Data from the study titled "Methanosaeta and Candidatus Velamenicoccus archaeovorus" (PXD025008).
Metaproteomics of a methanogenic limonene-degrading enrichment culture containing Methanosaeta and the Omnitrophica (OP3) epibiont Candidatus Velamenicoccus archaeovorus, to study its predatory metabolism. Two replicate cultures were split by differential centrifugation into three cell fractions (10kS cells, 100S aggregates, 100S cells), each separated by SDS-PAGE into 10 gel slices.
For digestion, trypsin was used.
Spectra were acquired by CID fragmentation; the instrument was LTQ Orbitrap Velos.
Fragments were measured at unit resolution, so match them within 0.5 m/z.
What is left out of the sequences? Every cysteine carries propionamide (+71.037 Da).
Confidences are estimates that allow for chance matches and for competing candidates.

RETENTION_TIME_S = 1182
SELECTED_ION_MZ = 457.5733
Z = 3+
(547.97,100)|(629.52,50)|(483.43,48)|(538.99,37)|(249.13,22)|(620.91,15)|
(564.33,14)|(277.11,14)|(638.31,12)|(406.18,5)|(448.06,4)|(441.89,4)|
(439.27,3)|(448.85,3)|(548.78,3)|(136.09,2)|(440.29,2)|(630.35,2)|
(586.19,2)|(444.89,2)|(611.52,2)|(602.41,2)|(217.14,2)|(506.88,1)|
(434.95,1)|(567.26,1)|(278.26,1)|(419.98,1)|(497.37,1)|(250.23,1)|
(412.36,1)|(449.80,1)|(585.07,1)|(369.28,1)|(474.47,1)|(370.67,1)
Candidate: IYEPQGADKPPR (very high, 99%)
Chemical formula: C61H95N17O19
Matched intensity: 76%
Neutral mass: 1369.698 Da
Order not fixed by the main ion series: P4-R12
Assigned peaks: 547.97 = y10^2; 629.52 = y11^2; 483.43 = y9^2; 538.99 = y10-18^2; 249.13 = a2 or y4^2; 277.11 = b2; 406.18 = b3; 136.09 = immonium Y